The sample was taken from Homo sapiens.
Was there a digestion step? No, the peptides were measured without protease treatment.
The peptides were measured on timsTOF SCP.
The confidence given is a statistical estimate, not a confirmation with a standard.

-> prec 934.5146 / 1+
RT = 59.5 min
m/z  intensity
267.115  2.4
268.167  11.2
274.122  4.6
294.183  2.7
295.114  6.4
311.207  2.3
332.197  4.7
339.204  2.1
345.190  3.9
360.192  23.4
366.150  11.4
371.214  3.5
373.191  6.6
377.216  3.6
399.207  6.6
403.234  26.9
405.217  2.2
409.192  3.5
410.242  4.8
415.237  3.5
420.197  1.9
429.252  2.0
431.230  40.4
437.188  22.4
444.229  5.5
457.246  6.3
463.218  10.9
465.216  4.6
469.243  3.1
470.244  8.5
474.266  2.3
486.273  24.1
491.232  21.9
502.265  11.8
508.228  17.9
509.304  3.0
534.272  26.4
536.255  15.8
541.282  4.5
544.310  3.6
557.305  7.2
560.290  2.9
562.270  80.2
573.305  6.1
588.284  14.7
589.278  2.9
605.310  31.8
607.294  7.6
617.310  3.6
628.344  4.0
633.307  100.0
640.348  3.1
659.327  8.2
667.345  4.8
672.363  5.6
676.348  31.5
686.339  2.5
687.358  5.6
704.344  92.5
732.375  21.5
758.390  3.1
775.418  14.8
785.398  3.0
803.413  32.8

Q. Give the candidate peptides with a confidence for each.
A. APVYMAAVL
Confidence in the match: strong
Other candidates: APVYMAAVI [very weak]

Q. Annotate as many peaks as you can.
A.
667.345  y6
268.167  b3
431.230  b4
562.270  b5
633.307  b6
704.344  b7
803.413  b8
686.339  b7-H2O
785.398  b8-H2O
403.234  a4
534.272  a5
605.310  a6
676.348  a7
775.418  a8
267.115  YM-CO internal
274.122  MAA internal
295.114  YM internal
360.192  PVY internal
366.150  YMA internal
373.191  MAAV internal
437.188  YMAA internal
465.216  VYMA internal
491.232  PVYM internal

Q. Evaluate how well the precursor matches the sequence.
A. Error in ppm: +8.5 (calculated m/z 934.5067).